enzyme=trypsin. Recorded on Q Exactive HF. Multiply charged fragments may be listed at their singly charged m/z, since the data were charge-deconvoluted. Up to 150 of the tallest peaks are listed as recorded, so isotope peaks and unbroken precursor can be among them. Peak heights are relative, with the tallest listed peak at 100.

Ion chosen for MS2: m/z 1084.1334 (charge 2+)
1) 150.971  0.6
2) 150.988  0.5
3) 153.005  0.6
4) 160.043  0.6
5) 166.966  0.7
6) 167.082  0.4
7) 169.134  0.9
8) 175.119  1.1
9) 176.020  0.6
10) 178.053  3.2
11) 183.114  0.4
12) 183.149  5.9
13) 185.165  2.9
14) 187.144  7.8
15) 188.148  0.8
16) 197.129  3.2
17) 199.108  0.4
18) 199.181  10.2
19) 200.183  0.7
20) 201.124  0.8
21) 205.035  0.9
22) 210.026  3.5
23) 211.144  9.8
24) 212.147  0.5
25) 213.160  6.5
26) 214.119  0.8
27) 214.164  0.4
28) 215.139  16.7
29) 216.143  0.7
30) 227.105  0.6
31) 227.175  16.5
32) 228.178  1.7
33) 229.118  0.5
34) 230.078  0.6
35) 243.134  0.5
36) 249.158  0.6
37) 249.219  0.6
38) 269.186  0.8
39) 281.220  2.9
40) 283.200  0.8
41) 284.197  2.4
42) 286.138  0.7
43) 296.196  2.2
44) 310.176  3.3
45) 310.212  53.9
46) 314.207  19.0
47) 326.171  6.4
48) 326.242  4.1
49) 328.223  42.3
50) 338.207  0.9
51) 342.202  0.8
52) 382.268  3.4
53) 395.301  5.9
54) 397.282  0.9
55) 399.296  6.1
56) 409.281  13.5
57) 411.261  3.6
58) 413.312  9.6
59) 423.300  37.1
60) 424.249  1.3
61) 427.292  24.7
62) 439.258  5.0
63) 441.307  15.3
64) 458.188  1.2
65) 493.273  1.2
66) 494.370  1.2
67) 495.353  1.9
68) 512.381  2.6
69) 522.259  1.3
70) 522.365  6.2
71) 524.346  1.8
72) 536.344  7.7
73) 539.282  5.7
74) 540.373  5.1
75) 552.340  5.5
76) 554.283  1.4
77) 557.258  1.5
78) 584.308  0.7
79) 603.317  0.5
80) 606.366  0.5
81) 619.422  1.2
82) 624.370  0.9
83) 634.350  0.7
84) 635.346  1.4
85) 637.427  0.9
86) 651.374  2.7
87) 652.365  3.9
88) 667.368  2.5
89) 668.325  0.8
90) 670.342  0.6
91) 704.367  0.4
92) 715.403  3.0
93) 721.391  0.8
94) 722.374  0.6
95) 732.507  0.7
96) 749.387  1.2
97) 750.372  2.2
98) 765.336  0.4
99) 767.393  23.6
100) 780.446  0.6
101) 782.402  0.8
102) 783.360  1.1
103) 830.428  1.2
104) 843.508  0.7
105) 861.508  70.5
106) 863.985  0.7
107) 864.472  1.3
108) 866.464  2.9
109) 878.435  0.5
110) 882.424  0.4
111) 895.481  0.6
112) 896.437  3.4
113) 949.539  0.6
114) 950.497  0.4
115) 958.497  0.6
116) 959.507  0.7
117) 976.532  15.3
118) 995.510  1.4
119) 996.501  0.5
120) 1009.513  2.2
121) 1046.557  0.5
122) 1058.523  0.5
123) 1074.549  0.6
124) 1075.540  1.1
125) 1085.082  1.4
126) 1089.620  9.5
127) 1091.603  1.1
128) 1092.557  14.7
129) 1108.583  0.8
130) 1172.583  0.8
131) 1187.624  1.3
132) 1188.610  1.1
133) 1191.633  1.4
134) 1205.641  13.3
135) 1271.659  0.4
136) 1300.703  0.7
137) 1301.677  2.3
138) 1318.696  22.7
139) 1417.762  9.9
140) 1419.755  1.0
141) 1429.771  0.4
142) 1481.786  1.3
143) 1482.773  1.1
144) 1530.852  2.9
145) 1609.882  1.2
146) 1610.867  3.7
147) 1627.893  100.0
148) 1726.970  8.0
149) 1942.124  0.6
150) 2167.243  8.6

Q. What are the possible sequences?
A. IITIVPLVNDLDPLDILYK (prob. 99%)

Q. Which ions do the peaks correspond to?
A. 310.176 y2, 536.344 y4, 651.374 y5, 861.508 y7, 976.532 y8, 1089.620 y9, 1318.696 y11, 1417.762 y12, 1530.852 y13, 1627.893 y14, 1726.970 y15, 863.985 y15(2+), 227.175 b2, 328.223 b3, 441.307 b4, 540.373 b5, 637.427 b6, 634.350 y5-NH3, 959.507 y8-NH3, 1187.624 y10-NH3, 1609.882 y14-H2O, 1610.867 y14-NH3, 310.212 b3-H2O, 423.300 b4-H2O, 522.365 b5-H2O, 619.422 b6-H2O, 732.507 b7-H2O, 199.181 a2, 413.312 a4, 512.381 a5, 169.134 VP-CO internal, 183.149 PL-CO internal, 185.165 IV-CO internal, 187.144 IT-CO internal, 197.129 VP internal, 201.124 DL-CO internal, 211.144 PL internal, 213.160 IV internal, 214.119 VN internal, 215.139 IT internal, 229.118 DL internal, 230.078 ND internal, 296.196 TIV-H2O internal, 314.207 TIV internal, 326.171 LDP internal, 342.202 LDI internal, 409.281 VPLV internal, 411.261 TIVP internal, 427.292 ITIV internal, 439.258 LDPL internal, 458.188 NDLD internal, 539.282 PLVND internal, 552.340 PLDIL internal, 652.365 PLVNDL internal, 715.403 PLDILY internal, 188.148 IT-CO internal 13C, 200.183 a2 13C, 212.147 PL internal 13C, 214.164 IV internal 13C, 216.143 IT internal 13C, 228.178 b2 13C

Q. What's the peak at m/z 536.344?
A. The ion observed at m/z 536.344 is y4. It represents the last 4 residues (ILYK), charge 1+.

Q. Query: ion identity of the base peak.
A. The peak at m/z 1627.893 is the ion y14, which here means the last 14 residues (PLVNDLDPLDILYK), charge 1+.